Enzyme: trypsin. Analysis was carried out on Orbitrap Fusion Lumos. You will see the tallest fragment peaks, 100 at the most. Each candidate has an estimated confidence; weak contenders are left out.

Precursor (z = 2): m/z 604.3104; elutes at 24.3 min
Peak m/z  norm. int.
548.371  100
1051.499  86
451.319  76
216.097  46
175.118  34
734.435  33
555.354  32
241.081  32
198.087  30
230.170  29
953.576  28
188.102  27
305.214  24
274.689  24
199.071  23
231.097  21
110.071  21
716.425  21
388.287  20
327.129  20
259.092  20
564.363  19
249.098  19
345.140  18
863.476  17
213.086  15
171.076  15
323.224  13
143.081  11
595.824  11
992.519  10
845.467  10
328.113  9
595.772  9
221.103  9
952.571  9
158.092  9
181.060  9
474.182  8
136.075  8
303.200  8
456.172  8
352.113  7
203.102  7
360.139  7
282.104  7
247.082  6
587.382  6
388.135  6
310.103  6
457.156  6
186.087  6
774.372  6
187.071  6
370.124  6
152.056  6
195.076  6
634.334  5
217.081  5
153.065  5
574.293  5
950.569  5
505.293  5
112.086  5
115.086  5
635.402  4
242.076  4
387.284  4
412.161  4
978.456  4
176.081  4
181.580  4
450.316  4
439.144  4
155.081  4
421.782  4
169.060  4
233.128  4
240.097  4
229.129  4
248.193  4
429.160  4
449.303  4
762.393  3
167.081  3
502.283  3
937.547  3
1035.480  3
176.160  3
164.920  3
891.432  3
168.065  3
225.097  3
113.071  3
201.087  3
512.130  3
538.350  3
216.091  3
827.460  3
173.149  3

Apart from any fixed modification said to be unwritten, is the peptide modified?
Yes, the peptide bears a TMTpro tag on K8.

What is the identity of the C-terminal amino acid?
K = lysine.

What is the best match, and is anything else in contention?
NTEEEGPK(+304.21) (0.99)

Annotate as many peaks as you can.
451.319 y1, 548.371 y2, 734.435 y4, 863.476 y5, 992.519 y6, 216.097 b2, 345.140 b3, 474.182 b4, 587.382 y3-H2O, 716.425 y4-H2O, 845.467 y5-H2O, 198.087 b2-H2O, 199.071 b2-NH3, 327.129 b3-H2O, 328.113 b3-NH3, 456.172 b4-H2O, 457.156 b4-NH3, 188.102 a2, 360.139 TEE internal, 370.124 EEE-H2O internal, 388.135 EEE internal, 305.214 cleaved tag

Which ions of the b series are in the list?
b2, b3 and b4.